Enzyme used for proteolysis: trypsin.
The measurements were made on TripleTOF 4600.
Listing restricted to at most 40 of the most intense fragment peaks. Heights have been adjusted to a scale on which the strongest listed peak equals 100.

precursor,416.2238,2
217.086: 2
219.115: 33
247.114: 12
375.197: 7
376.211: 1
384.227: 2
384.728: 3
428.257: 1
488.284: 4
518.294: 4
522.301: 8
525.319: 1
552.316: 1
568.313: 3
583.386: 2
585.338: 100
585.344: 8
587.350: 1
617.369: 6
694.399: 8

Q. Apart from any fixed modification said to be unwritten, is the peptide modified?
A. Yes - oxidation on M1.

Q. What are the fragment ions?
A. 375.197 = y3 +AER; 488.284 = y4 +I; 585.338 = y5 +P; 247.114 = b2 +M[Oxidation]V; 568.313 = y5-17; 219.115 = a2; 384.227 = parent-64(2+)

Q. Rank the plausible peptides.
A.
#1 M[Oxidation]VPIAER 0.95

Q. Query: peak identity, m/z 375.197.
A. The m/z 375.197 peak is y3, meaning the last 3 residues (AER), charge 1+.

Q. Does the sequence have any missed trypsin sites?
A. No missed sites.

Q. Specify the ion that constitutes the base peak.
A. What appears at m/z 585.338 is y5, namely the last 5 residues (PIAER), charge 1+.